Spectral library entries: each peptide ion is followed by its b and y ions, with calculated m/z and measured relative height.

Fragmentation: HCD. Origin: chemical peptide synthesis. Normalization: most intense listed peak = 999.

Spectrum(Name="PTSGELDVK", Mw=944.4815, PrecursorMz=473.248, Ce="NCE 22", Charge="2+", peak_list={
    246.18: (999, "y2"),
    747.39: (889, "y7"),
    700.31: (771, "b7"),
    199.11: (532, "b2"),
    848.44: (459, "y8"),
    147.11: (292, "y1"),
    660.36: (151, "y6"),
    799.38: (105, "b8"),
    472.20: (88, "b5"),
    585.29: (45, "b6"),
    424.72: (35, "y8 2+")
})

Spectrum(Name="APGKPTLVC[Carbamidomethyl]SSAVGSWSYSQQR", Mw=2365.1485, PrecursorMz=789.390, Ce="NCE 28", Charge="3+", peak_list={
    1098.50: (999, "y9"),
    768.36: (764, "y6"),
    954.44: (339, "y7"),
    518.27: (325, "y4"),
    681.33: (324, "y5"),
    585.30: (277, "b12 2+"),
    1041.47: (267, "y8"),
    1197.56: (247, "y10"),
    1169.60: (198, "b12"),
    764.47: (151, "b8"),
    549.78: (129, "b11 2+"),
    175.12: (87, "y1"),
    634.84: (72, "b13 2+"),
    431.24: (71, "y3"),
    477.73: (71, "y7 2+"),
    303.18: (69, "y2"),
    354.21: (67, "b4"),
    924.50: (63, "b9"),
    665.40: (59, "b7"),
    1325.69: (55, "b14"),
    599.29: (55, "y10 2+"),
    663.35: (48, "b14 2+"),
    1412.72: (46, "b15"),
    462.75: (37, "b9 2+"),
    226.12: (33, "b3"),
    1442.67: (33, "y13"),
    169.10: (33, "b2")
})

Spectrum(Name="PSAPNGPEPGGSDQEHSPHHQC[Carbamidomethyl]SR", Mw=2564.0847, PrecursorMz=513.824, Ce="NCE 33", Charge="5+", peak_list={
    605.92: (999, "y16 3+"),
    573.57: (323, "y15 3+"),
    859.86: (308, "y15 2+"),
    524.25: (240, "b6"),
    344.15: (185, "y5 2+"),
    461.21: (155, "y7 2+"),
    687.30: (139, "y5"),
    256.13: (130, "b3"),
    921.41: (129, "y7"),
    550.24: (123, "y4"),
    573.25: (122, "y9 2+"),
    554.57: (114, "y14 3+"),
    412.68: (98, "y6 2+"),
    504.73: (95, "y8 2+"),
    831.35: (88, "y14 2+"),
    701.81: (56, "y11 2+"),
    353.18: (54, "b4"),
    759.32: (51, "y12 2+"),
    467.22: (48, "b5"),
    637.78: (43, "y10 2+"),
    750.34: (41, "b8"),
    908.38: (39, "y16 2+"),
    422.18: (38, "y3"),
    185.09: (31, "b2"),
    1008.43: (29, "b20 2+"),
    1008.44: (29, "y8"),
    175.12: (24, "y1")
})

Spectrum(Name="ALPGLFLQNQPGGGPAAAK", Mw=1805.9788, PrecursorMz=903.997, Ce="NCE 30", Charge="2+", peak_list={
    811.94: (999, "y17 2+"),
    725.39: (761, "y9"),
    967.50: (275, "y11"),
    1208.64: (210, "y13"),
    1355.71: (200, "y14"),
    1095.55: (195, "y12"),
    599.36: (117, "b6"),
    218.15: (117, "y2"),
    339.20: (108, "b4"),
    147.11: (86, "y1"),
    185.13: (86, "b2"),
    853.45: (85, "y10"),
    457.28: (79, "y5"),
    289.19: (67, "y3"),
    514.30: (67, "y6"),
    712.44: (62, "b7"),
    452.29: (57, "b5"),
    1622.86: (47, "y17"),
    571.32: (42, "y7"),
    628.34: (38, "y8"),
    1082.60: (37, "b10"),
    1525.81: (34, "y16")
})

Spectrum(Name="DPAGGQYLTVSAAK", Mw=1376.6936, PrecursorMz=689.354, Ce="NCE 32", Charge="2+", peak_list={
    213.09: (999, "b2"),
    1094.58: (711, "y11"),
    284.12: (685, "b3"),
    376.22: (596, "y4"),
    576.34: (447, "y6"),
    852.48: (381, "y8"),
    631.84: (328, "y13 2+"),
    1165.62: (327, "y12"),
    689.42: (295, "y7"),
    341.15: (265, "b4"),
    1037.56: (264, "y10"),
    475.29: (233, "y5"),
    218.15: (210, "y2"),
    398.17: (209, "b5"),
    526.23: (194, "b6"),
    289.19: (159, "y3"),
    147.11: (151, "y1"),
    980.54: (107, "y9"),
    689.29: (78, "b7"),
    802.37: (69, "b8"),
    903.42: (29, "b9"),
    1002.49: (17, "b10"),
    583.31: (7, "y12 2+"),
    1089.52: (5, "b11"),
    490.77: (4, "y9 2+"),
    345.21: (4, "y7 2+"),
    1160.56: (3, "b12")
})